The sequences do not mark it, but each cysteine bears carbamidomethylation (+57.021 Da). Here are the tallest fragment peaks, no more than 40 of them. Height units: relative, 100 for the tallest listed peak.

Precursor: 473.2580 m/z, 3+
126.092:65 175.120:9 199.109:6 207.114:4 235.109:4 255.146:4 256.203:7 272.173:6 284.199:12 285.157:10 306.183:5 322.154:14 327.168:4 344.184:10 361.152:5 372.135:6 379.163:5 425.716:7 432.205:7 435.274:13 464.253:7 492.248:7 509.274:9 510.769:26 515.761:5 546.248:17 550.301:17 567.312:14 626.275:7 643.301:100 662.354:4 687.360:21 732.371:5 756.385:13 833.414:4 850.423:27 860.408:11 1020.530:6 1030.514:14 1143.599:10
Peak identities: 126.092 -> Imm-K(ac)-NH3; 175.120 -> y1; 285.157 -> b2; 344.184 -> y5++; 425.716 -> y6++; 435.274 -> y3; 492.248 -> b7++; 510.769 -> y7++; 550.301 -> y4; 567.312 -> y8++; 687.360 -> y5; 850.423 -> y6; 1020.530 -> y7
Top hit: NK(ac)LK(ac)YHDFLR
Match probability: 90%
Elemental formula: C66H100N18O17 | Share of listed intensity explained: 44% | Bonds covered: 7 of 9 | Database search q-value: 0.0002 | Neutral mass: 1416.752 Da | Order taken from the database: N1-K2, F8-L9

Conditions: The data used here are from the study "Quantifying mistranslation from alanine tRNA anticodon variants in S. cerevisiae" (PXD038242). The sample was prepared from Saccharomyces cerevisiae. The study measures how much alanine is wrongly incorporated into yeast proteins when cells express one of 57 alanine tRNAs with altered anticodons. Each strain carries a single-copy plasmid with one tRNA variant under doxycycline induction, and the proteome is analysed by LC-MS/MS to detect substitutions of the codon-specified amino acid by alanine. Sample details: material: cells; medium: medium lacking leucine and uracil. Protease used: trypsin. Instrument: Orbitrap Eclipse; fragmentation: HCD.